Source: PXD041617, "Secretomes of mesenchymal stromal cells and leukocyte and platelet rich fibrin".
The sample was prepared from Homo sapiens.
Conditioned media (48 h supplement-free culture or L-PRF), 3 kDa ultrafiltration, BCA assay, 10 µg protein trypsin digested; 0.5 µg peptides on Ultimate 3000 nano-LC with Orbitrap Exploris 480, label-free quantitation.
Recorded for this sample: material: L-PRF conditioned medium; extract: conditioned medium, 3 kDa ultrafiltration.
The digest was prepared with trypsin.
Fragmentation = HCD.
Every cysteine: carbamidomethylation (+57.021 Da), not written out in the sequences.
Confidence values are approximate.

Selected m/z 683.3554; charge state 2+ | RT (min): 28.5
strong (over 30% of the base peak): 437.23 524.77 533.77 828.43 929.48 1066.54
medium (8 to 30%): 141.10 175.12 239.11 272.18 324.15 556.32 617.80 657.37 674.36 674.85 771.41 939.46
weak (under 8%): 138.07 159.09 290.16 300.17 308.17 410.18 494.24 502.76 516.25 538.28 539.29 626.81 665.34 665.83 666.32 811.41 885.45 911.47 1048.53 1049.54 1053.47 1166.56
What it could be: {"LWHTGNTPGQVR": "99%"}
Chemical formula: C60H92N20O17 | Intensity explained: 83% | Bonds covered: 8 of 11 | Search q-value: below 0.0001 | Order not fixed by the main ion series: P8-V11
Matched peaks: 929.48 y9, 524.77 y10-H2O(2+), 828.43 y8, 533.77 y10(2+), 437.23 b3, 1066.54 y10, 556.32 y5, 239.11 HT internal, 175.12 y1, 324.15 WH internal, 272.18 a2, 657.37 y6, 771.41 y7, 617.80 y11-H2O(2+), 911.47 y9-H2O, 626.81 y11(2+), 539.29 y5-NH3, 159.09 immonium W, 300.17 b2, 1049.54 y10-H2O isotope, 1048.53 y10-H2O, 410.18 HTGN internal, 811.41 y8-NH3, 538.28 b4